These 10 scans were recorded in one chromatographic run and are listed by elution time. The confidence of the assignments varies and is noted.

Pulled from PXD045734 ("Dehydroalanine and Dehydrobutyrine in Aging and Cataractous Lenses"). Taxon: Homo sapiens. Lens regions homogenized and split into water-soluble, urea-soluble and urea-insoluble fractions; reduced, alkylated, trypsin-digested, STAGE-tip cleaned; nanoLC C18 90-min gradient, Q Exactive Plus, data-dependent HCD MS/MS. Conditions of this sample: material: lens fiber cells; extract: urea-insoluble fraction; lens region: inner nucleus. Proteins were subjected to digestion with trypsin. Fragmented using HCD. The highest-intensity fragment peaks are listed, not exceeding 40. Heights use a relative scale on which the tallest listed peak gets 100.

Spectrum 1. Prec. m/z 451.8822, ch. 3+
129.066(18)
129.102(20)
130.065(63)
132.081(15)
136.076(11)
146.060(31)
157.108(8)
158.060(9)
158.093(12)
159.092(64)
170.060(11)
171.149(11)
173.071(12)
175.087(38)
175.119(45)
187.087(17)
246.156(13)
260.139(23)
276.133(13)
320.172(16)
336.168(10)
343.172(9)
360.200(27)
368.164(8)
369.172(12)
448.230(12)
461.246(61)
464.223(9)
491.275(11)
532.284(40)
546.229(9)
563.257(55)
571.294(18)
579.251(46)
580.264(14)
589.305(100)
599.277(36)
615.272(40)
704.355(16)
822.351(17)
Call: RYQDW(ox)GATNAR
Confidence: 0.75
Close rivals: none in contention
Precursor neutral mass: 1352.625 Da
Interpreted peaks:
129.066,int(GA)
136.076,immonium Y
157.108,y1-H2O
158.093,y1-NH3
159.092,immonium W
175.119,y1
246.156,y2
320.172,b2
343.172,y3-NH3
360.200,y3
448.230,b3
461.246,y4
532.284,y5
546.229,b4-NH3
563.257,b4
571.294,y6-H2O
589.305,y6
822.351,b6

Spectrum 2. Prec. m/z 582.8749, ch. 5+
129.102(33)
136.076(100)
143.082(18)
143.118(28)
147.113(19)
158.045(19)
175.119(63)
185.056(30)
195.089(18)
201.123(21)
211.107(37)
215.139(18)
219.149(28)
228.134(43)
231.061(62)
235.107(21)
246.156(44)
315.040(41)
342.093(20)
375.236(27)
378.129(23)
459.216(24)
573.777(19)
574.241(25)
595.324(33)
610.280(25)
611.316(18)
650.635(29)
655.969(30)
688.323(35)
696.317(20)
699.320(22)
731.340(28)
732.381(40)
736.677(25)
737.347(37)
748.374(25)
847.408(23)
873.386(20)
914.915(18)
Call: VQDDFVEIHGKH(ox)NERQDDHGYISR
Confidence: 0.15
Close rivals: VQDDFVEIH(ox)GKHNERQDDHGYISR (0.15)
Too few site-determining ions to place the modification firmly.
Precursor neutral mass: 2909.338 Da
Interpreted peaks under the best match:
136.076,immonium Y
175.119,y1
211.107,b2-NH3
228.134,b2
375.236,y3
378.129,int(DDF)
459.216,y11³⁺
595.324,y5
688.323,y11²⁺
732.381,y6
847.408,y7

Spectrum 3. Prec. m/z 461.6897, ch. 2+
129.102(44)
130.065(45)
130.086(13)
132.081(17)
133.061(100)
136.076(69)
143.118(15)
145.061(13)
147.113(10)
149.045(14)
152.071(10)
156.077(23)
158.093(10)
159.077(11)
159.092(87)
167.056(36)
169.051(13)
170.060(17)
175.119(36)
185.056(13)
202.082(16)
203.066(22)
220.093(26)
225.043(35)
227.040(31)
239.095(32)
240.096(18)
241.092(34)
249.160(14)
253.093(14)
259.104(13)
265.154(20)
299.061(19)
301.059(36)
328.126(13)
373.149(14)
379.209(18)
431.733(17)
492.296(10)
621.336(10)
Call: WDAWSGSN
Confidence: 0.30
Close rivals: none in contention
Precursor neutral mass: 921.365 Da
Interpreted peaks:
133.061,y1
159.092,immonium W
202.082,y2-H2O
203.066,y2-NH3
220.093,y2
259.104,y3-H2O
373.149,b3

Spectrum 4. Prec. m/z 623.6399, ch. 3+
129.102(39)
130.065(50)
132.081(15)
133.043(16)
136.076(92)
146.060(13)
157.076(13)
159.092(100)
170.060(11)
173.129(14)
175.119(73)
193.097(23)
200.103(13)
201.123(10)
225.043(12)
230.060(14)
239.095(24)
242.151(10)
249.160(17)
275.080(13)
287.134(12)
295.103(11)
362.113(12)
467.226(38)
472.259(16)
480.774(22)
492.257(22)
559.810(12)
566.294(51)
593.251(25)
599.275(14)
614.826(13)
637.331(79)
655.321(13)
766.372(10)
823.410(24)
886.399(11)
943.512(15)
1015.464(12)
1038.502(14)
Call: C(cam)NSIKVEGGTWAVYER
Confidence: 0.99
Close rivals: none in contention
Modifications: carbamidomethylation on C1
Cleavages seen: 8 of 15
Precursor neutral mass: 1867.898 Da
Interpreted peaks:
133.043,a1
136.076,immonium Y
159.092,immonium W
173.129,int(SI-CO)
175.119,y1
201.123,int(SI)
275.080,b2
287.134,y2-NH3
362.113,b3
467.226,y3
566.294,y4
637.331,y5
823.410,y6
1038.502,y9

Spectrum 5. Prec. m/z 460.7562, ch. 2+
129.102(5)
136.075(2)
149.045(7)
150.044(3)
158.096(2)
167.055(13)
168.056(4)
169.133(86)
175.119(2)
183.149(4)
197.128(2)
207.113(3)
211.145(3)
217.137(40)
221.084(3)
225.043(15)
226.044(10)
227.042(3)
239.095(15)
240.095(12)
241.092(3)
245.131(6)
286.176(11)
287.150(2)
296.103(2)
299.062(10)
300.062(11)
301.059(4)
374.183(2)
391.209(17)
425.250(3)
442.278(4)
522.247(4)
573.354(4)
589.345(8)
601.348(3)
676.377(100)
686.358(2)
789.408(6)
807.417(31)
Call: not identified
Precursor neutral mass: 919.498 Da

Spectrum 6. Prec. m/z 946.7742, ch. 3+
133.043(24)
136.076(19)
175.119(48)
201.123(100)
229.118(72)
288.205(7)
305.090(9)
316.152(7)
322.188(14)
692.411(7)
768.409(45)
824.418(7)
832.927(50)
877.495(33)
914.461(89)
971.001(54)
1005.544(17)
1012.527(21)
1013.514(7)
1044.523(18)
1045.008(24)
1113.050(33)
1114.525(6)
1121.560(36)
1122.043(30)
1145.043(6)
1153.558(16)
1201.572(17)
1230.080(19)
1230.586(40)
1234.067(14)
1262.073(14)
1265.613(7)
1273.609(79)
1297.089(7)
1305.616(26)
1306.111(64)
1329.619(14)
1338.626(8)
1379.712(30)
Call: VESGC(cam)W(diox)M(ox)LYERPNYQGQQYLLR
Confidence: 0.90
Close rivals: none in contention
Modifications: carbamidomethylation on C5, dioxidation on W6 and oxidation on M7
Cleavages seen: 14 of 21
Precursor neutral mass: 2837.301 Da
Interpreted peaks:
133.043,immonium C(cam)
136.076,immonium Y
175.119,y1
201.123,a2
229.118,b2
288.205,y2
305.090,int(SGC(cam))
316.152,b3
692.411,y5
768.409,y12²⁺
824.418,y13-NH3²⁺
832.927,y13²⁺
877.495,y7
914.461,y14²⁺
971.001,y15²⁺
1005.544,y8
1012.527,y16-CH4SO²⁺
1044.523,y16²⁺
1121.560,y17-CH4SO²⁺
1145.043,y17-NH3²⁺
1153.558,y17²⁺
1230.080,y19-CH4SO²⁺
1230.586,y19-CH4SO²⁺+i
1262.073,y19²⁺
1265.613,y10-NH3
1273.609,y20-CH4SO²⁺
1297.089,y20-NH3²⁺
1305.616,y20²⁺
1306.111,y20²⁺+i
1379.712,y11

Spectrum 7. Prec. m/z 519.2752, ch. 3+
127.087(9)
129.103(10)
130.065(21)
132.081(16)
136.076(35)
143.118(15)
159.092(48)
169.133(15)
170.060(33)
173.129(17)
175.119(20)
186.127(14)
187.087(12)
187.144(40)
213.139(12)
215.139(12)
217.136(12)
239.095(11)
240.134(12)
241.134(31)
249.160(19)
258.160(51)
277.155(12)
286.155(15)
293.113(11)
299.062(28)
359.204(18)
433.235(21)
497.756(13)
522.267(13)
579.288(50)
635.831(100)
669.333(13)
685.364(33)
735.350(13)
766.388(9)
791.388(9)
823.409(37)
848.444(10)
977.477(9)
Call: WVLYELSNYRGR
Confidence: 0.99
Close rivals: none in contention
Modifications: none
Cleavages seen: 6 of 11
Precursor neutral mass: 1554.804 Da
Interpreted peaks:
136.076,immonium Y
159.092,immonium W
175.119,y1
249.160,int(LY-CO)
258.160,a2
277.155,int(LY)
286.155,b2
293.113,int(YE)
433.235,y7²⁺
497.756,y8²⁺
579.288,y9²⁺
635.831,y10²⁺
685.364,y11²⁺
735.350,y6-NH3
848.444,y7-NH3
977.477,y8-NH3

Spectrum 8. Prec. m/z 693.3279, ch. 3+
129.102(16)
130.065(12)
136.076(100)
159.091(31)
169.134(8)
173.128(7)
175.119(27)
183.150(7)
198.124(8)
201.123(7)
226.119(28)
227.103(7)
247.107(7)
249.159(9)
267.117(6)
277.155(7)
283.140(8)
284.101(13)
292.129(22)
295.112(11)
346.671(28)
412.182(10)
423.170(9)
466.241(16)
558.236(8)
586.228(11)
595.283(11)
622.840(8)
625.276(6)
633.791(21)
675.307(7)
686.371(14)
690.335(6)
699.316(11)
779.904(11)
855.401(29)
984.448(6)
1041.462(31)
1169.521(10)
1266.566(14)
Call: AGYMYILPQGEYPEYQR
Confidence: 0.99
Close rivals: none in contention
Modifications: none
Cleavages seen: 13 of 16
Precursor neutral mass: 2076.962 Da
Interpreted peaks:
136.076,immonium Y
175.119,y1
198.124,int(PQ-CO)
226.119,int(PQ)
227.103,int(PE)
249.159,int(YI-CO)
267.117,int(YM-CO)
277.155,int(YI)
283.140,int(PQG)
292.129,b3
295.112,int(YM)
346.671,y5²⁺
412.182,int(PQGE)
423.170,b4
466.241,y3
558.236,a5
586.228,b5
595.283,y4
625.276,y10-NH3²⁺
633.791,y10²⁺
675.307,y5-NH3
690.335,y11²⁺
699.316,b6
855.401,y6
984.448,y7
1041.462,y8
1169.521,y9
1266.566,y10

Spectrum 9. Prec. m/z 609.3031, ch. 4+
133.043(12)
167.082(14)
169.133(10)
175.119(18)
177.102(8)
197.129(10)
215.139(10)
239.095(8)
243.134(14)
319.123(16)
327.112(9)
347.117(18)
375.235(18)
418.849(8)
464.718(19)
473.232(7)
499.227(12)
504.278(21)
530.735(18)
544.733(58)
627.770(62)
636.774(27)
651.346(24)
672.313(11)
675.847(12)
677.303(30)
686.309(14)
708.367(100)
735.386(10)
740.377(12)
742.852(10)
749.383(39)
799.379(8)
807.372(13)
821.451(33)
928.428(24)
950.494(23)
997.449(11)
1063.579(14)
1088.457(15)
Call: RH(cam)EFTAEC(cam)PSVLELGFETVR
Confidence: 0.40
Close rivals: RHE(cam)FTAEC(cam)PSVLELGFETVR (0.20); (cam)-RHEFTAEC(cam)PSVLELGFETVR (0.10)
Too few site-determining ions to place the modification firmly.
Precursor neutral mass: 2433.183 Da
Interpreted peaks under the best match:
133.043,immonium C(cam)
175.119,y1
215.139,int(LE-CO)
243.134,int(LE)
375.235,y3
464.718,b7²⁺
504.278,y4
544.733,b8²⁺
627.770,b10-H2O²⁺
636.774,b10²⁺
651.346,y5
677.303,b11-H2O²⁺
686.309,b11²⁺
708.367,y6
742.852,b12²⁺
799.379,b6
807.372,b13²⁺
821.451,y7
928.428,b7
950.494,y8
1063.579,y9
1088.457,b8

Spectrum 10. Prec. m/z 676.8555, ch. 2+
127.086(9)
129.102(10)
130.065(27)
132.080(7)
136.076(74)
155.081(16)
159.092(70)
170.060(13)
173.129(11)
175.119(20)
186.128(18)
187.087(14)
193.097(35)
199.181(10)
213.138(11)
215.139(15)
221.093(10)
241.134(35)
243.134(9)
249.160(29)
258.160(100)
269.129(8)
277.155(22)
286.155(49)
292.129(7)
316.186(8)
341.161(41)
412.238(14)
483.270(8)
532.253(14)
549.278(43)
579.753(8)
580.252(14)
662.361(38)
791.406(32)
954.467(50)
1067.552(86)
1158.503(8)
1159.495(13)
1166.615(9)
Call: WVLYELPNYR
Confidence: 0.99
Close rivals: none in contention
Modifications: none
Cleavages seen: 7 of 9
Precursor neutral mass: 1351.696 Da
Interpreted peaks:
136.076,immonium Y
159.092,immonium W
175.119,y1
215.139,int(EL-CO)
243.134,int(EL)
249.160,int(LY-CO)
258.160,a2
277.155,int(LY)
286.155,b2
532.253,y4-NH3
549.278,y4
662.361,y5
791.406,y6
954.467,y7
1067.552,y8
1166.615,y9